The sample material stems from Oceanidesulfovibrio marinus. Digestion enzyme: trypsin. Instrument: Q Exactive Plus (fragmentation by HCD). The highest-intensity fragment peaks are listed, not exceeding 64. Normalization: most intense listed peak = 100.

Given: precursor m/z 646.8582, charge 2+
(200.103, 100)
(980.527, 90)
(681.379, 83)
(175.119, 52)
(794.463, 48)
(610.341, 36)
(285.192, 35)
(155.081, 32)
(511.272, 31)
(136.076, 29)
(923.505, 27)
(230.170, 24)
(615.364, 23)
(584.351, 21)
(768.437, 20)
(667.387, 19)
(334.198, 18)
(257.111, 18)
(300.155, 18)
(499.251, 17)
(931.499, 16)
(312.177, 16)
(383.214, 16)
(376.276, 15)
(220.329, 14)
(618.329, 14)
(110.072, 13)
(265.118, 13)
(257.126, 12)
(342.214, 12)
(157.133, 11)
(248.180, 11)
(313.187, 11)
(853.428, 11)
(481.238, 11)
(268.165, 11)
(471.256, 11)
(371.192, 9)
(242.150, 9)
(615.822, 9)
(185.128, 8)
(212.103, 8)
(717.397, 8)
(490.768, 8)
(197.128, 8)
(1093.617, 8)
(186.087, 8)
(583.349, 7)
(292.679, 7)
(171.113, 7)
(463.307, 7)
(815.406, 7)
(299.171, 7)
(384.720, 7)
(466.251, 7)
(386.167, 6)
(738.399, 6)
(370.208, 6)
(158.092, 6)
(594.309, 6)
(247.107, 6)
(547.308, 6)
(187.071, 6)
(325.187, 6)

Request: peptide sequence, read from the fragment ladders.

The neutral mass of the precursor (m/z 646.8582, 2+) is 1291.702 Da.

y series, C-terminal end first, starting from the mass of water plus a proton (19.018):
y1 175.119: +156.101 = R
y2 312.177: +137.058 = H
y3 383.214: +71.037 = A
y4 511.272: +128.058 = Q
y5 610.341: +99.069 = V
y6 681.379: +71.038 = A
y7 794.463: +113.084 = L/I
y8 923.505: +129.042 = E
y9 980.527: +57.022 = G
y10 1093.617: +113.090 = L/I
Taking the last y ion from MH+ leaves 199.09 = maybe A + Q; order not shown

b ladder, starting at 1.007 for a proton, read from the N-terminus:
b 200.103: +199.096 = maybe A + Q; order not shown
b 313.187: +113.084 = L/I
b 370.208: +57.021 = G
b 499.251: +129.043 = E

Sequence with mass gaps: (199.096 Da)LGELAVQAHR. Mass does not tell L from I, so L stands for either.

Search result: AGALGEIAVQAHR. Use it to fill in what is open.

AGA accounts for the 199.096 gap (calc. 199.096).
Its calculated mass is 1291.700 Da, and the precursor gives 1291.702.

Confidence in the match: 0.99
Peak assignments:
175.119 y1+
312.177 y2+
383.214 y3+
511.272 y4+
610.341 y5+
681.379 y6+
794.463 y7+
923.505 y8+
980.527 y9+
490.768 y9++
1093.617 y10+
547.308 y10++
200.103 b3+
313.187 b4+
370.208 b5+
499.251 b6+
158.092 y1-NH3+
481.238 b6-H2O+
285.192 a4+
342.214 a5+
471.256 a6+
157.133 internal AL-CO
171.113 internal LG
185.128 internal AL
187.071 internal GE
242.150 internal GAL
299.171 internal AVQ
300.155 internal LGE
371.192 internal ALGE
110.072 immonium H